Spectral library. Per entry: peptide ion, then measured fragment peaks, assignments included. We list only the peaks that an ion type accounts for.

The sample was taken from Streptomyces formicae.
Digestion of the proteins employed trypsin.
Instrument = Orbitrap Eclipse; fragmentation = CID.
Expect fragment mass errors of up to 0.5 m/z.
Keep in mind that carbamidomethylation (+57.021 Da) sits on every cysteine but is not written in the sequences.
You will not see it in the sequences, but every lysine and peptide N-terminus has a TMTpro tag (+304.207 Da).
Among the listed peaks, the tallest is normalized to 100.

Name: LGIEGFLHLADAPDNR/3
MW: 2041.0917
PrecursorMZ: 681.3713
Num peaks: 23
272.17 8 y2-NH3
289.15 41 y2
501.22 15 y4
504.74 24 y9 2+
572.33 76 y5
573.26 12 y5 M+1
586.35 100 b8 2+
642.86 77 b9 2+
663.34 21 y12 2+
687.28 12 y6
717.47 17 b4
735.92 83 b11 2+
740.36 12 y7-H2O
758.33 57 y7
771.44 28 b12 2+
774.46 14 b5
871.44 41 y8
872.41 12 y8 M+1
877.42 91 b14 2+
921.57 22 b6
1008.49 16 y9
1034.62 54 b7
1035.62 13 b7 M+1
Reliability: 0.99

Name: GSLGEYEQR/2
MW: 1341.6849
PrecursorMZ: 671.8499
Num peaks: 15
286.09 12 y2-NH3
303.16 42 y2
362.21 7 b1
449.17 10 b2
562.51 13 b3
595.33 32 y4
596.37 8 y4 M+1
662.83 50 precursor-H2O 2+
748.45 45 b5
781.33 21 y6
894.58 8 y7
981.47 13 y8
1040.53 100 b7
1041.57 9 b7 M+1
1168.62 29 b8
Reliability: 0.99

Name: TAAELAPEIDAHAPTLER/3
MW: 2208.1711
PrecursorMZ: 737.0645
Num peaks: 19
477.40 11 b2
548.33 16 b3
598.35 20 y5-NH3
615.36 42 y5
677.37 35 b4
678.37 12 b4 M+1
686.44 21 y6
762.42 19 b12 2+
790.58 21 b5
791.53 11 b5 M+1
798.17 12 b13 2+
823.51 30 y7
824.36 9 y7 M+1
861.56 100 b6
862.47 22 b6 M+1
894.43 9 y8
1009.64 9 y9
1087.61 11 b8
1348.71 15 y12
Reliability: 0.99